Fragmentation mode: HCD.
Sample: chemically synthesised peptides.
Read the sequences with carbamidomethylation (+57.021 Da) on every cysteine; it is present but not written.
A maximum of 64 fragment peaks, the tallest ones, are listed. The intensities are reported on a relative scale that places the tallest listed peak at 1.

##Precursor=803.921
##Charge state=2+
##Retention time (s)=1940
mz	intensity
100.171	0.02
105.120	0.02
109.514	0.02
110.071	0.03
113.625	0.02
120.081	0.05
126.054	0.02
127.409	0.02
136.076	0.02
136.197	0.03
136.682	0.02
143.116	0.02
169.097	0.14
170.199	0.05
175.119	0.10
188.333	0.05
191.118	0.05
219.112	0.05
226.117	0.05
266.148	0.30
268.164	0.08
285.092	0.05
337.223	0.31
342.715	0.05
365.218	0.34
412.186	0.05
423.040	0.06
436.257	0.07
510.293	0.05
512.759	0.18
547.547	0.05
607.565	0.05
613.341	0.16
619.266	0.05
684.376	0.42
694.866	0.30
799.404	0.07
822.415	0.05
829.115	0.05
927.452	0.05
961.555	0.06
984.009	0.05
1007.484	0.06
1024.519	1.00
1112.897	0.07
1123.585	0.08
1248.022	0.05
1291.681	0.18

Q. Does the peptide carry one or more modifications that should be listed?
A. No.

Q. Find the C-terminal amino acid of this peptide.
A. The residue is arginine (R).

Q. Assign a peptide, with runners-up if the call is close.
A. AFPPAVPQDAPAAGAAR
Conf.: 99%
Also possible: -

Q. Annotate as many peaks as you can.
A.
y11+	1024.519
y8+	684.376
int PPAV	365.218
y15++	694.866
int PPA	266.148
y11++	512.759
y14+	1291.681
y7+	613.341
int PA	169.097
y1+	175.119
int PAV	268.164
y12+	1123.585
y9+	799.404
y11-NH3+	1007.484
a2+	191.118
Imm-F	120.081
int PQ	226.117
b2+	219.112
y10+	927.452

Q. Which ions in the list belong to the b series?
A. b2.

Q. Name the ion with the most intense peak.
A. m/z 1024.519 is identified as y11+, representing the last 11 residues (PQDAPAAGAAR), charge 1+.

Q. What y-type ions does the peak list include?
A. y1, y7, y8, y9, y10, y11, y12, y14 and y15.

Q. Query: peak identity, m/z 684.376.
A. The peak at m/z 684.376 is the ion y8+, which here means the last 8 residues (APAAGAAR), charge 1+.